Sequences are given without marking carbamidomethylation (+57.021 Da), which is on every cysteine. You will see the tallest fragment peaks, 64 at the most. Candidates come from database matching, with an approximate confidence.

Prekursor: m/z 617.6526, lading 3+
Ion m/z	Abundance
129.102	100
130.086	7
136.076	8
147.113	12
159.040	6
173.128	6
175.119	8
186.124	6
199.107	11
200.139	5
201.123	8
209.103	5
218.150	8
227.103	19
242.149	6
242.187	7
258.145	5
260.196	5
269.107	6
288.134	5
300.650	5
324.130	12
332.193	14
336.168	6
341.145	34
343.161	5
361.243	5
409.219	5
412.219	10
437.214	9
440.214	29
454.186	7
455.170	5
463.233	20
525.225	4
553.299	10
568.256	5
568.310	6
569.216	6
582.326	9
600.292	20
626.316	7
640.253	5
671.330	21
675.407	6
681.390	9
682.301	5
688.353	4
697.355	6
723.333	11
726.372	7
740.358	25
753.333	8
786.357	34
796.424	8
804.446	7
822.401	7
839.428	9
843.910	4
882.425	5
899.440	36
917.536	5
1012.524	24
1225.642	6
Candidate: (carb)-DLKPENVLLDAHMNAK - 99%
Calculated mass: 1849.9356 Da; Precursor mass error: +0.2 ppm; Intensity explained: 77%; Cleavages seen: 13 of 15; Observed mass: 1849.936 Da; Order not shown by the fragments: L2-K3, P4-E5
Assignments: 129.102 (y1-H2O); 130.086 (y1-NH3); 147.113 (y1); 159.040 (b1); 199.107 (PE-CO internal); 200.139 (y2-H2O); 201.123 (y2-NH3); 209.103 (AH internal); 218.150 (y2); 227.103 (PE internal); 242.187 (LK internal); 269.107 (HM internal); 300.650 (y5 2+); 324.130 (DAH internal); 332.193 (y3); 336.168 (y6 2+); 341.145 (PEN internal); 343.161 (ENV internal); 437.214 (LDAH internal); 440.214 (PENV internal); 454.186 (AHMN internal); 455.170 (DAHM internal); 463.233 (y4); 553.299 (PENVL internal); 600.292 (y5); 626.316 (b5); 671.330 (y6); 723.333 (b6-NH3); 726.372 (y13 2+); 740.358 (b6); 786.357 (y7); 822.401 (b7-NH3); 839.428 (b7); 843.910 (b15-H2O 2+); 899.440 (y8); 1012.524 (y9); 1225.642 (y11)

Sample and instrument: The sample material stems from Homo sapiens. The sample: clinical group: histologically normal; time: adult; material: monocytes; extract: basic reversed-phase peptide fractionation; method: basic reversed-phase fractionation, LTQ Orbitrap Elite; fraction: 10. The digesting enzyme was trypsin. MS/MS fragmentation: HCD.